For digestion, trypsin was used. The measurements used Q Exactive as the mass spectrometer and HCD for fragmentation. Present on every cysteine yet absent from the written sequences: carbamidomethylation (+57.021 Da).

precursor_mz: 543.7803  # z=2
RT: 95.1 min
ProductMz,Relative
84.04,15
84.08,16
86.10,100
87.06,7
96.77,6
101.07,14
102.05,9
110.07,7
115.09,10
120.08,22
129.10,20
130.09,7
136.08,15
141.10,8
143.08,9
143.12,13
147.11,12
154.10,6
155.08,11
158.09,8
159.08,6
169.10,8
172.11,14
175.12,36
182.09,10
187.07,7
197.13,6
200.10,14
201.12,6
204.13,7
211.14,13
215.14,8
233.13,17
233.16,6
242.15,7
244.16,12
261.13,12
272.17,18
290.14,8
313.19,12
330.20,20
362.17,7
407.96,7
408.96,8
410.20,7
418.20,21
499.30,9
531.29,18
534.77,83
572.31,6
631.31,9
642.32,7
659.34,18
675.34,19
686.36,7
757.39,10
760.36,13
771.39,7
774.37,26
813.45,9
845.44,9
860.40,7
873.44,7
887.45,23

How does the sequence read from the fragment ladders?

For precursor m/z 543.7803 and charge 2+: neutral mass 1085.546 Da.

y ions in order from the C-terminus, measured from water plus a proton (19.018):
y1 175.12: +156.10 = R
y2 290.14: +115.02 = D
y3 418.20: +128.06 = Q
y4 531.29: +113.09 = L/I
y5 659.34: +128.05 = Q
y6 774.37: +115.03 = D
y7 887.45: +113.08 = L/I
MH+ - last y ion: 199.10 = possibly A + Q

b-ion series, N-terminus onward, starting at 1.007 (a proton):
b2 200.10: +199.09 = possibly A + Q
b3 313.19: +113.09 = L/I

So far the sequence reads (199.09 Da)LDQLQDR, with masses in place of the unread parts. I and L are not distinguished.

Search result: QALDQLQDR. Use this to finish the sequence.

199.09: QA, 199.096 by calculation
Calculated mass 1085.547 Da; observed 1085.546 Da.

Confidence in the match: almost certain, 99%
Fragment annotation: Imm-Q-NH3 = 84.04 | Imm-L/I = 86.10 | a1 = 101.07 | y1-NH3 = 158.09 | a2 = 172.11 | y1 = 175.12 | b2-H2O = 182.09 | b2 = 200.10 | QL internal = 242.15 | y2 = 290.14 | b3 = 313.19 | b4-H2O = 410.20 | y3 = 418.20 | y4 = 531.29 | p-H2O 2+ = 534.77 | y5-NH3 = 642.32 | y5 = 659.34 | y6 = 774.37 | y7 = 887.45